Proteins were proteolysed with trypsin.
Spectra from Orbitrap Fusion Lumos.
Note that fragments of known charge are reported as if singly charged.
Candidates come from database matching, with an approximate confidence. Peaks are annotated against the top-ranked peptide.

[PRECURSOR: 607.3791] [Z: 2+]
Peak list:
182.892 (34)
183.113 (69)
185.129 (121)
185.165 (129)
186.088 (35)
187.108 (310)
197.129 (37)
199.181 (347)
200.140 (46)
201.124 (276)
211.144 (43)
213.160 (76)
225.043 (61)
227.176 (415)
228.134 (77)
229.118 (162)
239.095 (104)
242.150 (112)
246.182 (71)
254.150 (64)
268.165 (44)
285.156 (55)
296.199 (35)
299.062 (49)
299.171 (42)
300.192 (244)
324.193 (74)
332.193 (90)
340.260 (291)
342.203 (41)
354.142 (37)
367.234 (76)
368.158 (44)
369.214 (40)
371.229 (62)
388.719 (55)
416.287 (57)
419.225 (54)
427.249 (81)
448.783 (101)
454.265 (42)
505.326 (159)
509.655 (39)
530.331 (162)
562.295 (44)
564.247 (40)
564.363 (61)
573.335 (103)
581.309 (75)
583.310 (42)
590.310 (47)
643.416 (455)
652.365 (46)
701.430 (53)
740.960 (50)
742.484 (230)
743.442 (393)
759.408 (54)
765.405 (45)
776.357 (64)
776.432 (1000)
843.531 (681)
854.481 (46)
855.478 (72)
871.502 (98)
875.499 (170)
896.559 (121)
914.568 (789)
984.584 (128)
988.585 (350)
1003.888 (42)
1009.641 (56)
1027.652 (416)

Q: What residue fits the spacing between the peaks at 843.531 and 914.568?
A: The spacing of 71.037 matches alanine (A), whose residue mass is 71.037.

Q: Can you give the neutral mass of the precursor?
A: Take the m/z, subtract 1.00728, multiply what remains by 2, and you get 1212.744 Da.

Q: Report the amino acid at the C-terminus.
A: Lysine, i.e. K.

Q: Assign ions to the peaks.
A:
246.182,y2 +VK
416.287,y4 +GL
530.331,y5 +N
643.416,y6 +L
742.484,y7 +V
843.531,y8 +T
914.568,y9 +A
1027.652,y10 +I
187.108,b2 +SV
300.192,b3 +I
371.229,b4 +A
896.559,y9-H2O
448.783,y9-H2O++
1009.641,y10-H2O
505.326,y10-H2O++
454.265,b5-H2O
285.156,internal LNG

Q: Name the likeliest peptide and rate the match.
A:
  SVIATVLNGLVK, 99%

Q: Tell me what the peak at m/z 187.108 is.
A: The m/z 187.108 peak is b2, meaning the first 2 residues (SV), charge 1+.

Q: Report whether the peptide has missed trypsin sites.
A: No missed cleavages.

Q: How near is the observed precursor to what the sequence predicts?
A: Calculated m/z 607.3794 implies an error of -0.4 ppm.

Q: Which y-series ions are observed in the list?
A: y2, y4, y5, y6, y7, y8, y9 and y10.